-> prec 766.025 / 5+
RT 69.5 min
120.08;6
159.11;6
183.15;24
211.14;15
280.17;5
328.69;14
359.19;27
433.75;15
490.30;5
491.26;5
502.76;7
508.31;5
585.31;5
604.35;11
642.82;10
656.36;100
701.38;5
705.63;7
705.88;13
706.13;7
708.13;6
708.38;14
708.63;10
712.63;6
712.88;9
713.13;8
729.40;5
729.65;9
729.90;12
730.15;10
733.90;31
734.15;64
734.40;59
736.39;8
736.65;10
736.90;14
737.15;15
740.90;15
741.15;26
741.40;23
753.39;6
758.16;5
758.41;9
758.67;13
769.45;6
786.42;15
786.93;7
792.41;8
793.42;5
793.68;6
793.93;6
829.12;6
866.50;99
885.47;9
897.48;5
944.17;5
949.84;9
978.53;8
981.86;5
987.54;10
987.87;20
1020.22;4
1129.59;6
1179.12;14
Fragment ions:
m/z 120.08: immonium F
m/z 159.11: a2+
m/z 183.15: int(IP-CO)
m/z 211.14: int(IP)
m/z 328.69: y6++
m/z 359.19: y3+
m/z 433.75: y8++
m/z 502.76: b8-H2O++
m/z 508.31: int(PIPSL)
m/z 585.31: b9++
m/z 642.82: b10++
m/z 656.36: y6+
m/z 753.39: b17+++
m/z 769.45: y7+
m/z 786.42: b18+++
m/z 792.41: b12++
m/z 829.12: b19+++
m/z 866.50: y8+
m/z 885.47: b7+
m/z 949.84: b23+++
m/z 1129.59: b17++
m/z 1179.12: b18++
Matches:
- SVNHRYKHFDWLYERLLVKFGSAIPIPSLPDK, very likely
Calculated mass: 3825.0519 Da | Matched intensity: 44% | Backbone bonds with an ion: 12 of 31 | Protein match: Sorting nexin-9 (SNX9, Q9Y5X1) | Position in protein: 282-313 | Protein's organism: Homo sapiens | Precursor neutral mass: 3825.089 Da | Stretches of unproven order: S1-K7, H8-F9, W11-L12, Y13-L17, F20-A23, P27-L29, P30-K32

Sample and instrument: Organism(s): Homo sapiens. Enzyme used for proteolysis: trypsin. Fragmentation technique: HCD.